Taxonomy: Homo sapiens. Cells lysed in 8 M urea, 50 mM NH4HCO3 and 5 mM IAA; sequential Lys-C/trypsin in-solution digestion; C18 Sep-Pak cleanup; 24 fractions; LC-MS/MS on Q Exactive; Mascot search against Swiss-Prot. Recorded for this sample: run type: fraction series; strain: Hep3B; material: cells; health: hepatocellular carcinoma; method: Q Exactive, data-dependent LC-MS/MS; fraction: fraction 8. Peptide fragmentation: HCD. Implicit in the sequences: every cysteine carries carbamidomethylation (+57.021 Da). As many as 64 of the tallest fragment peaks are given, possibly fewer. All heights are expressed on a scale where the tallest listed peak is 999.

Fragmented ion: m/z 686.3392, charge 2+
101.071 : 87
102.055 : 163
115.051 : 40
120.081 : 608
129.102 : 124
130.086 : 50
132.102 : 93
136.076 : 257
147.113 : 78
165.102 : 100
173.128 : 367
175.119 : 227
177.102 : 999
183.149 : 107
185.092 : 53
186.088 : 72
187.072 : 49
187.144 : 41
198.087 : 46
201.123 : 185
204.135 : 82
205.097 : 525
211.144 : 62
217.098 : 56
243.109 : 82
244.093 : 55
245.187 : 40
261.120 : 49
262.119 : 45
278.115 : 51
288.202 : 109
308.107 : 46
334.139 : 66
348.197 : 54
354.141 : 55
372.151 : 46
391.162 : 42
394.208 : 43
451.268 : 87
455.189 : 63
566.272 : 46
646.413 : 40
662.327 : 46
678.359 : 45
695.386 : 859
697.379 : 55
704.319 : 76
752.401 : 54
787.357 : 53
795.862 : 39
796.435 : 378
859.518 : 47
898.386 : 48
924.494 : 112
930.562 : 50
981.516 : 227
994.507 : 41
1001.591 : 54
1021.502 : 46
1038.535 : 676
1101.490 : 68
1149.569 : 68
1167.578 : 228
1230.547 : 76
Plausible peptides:
1) GFEGGQTPFYIR (0.99)
PTMs: none; Formula: C64H90N16O18; Precursor error: +1.4 ppm; Bonds covered: 9 of 11; Protein: Large ribosomal subunit protein uL15m (MRPL15, Q9P015); Taxon: Homo sapiens; Precursor neutral mass: 1370.664 Da; Residues whose order the peaks leave open: G1-F2, P8-F9
Marked peaks: 101.07 -> Imm-Q, 102.06 -> Imm-E, 115.05 -> int GG, 120.08 -> Imm-F, 136.08 -> Imm-Y, 175.12 -> y1, 177.10 -> a2, 186.09 -> int GQ, 187.07 -> int EG, 205.10 -> b2, 243.11 -> int GGQ, 244.09 -> int EGG, 288.20 -> y2, 334.14 -> b3, 372.15 -> int EGGQ, 391.16 -> b4, 451.27 -> y3, 678.36 -> y5-NH3, 695.39 -> y5, 796.44 -> y6, 924.49 -> y7, 981.52 -> y8, 1021.50 -> y9-NH3, 1038.54 -> y9, 1149.57 -> y10-H2O, 1167.58 -> y10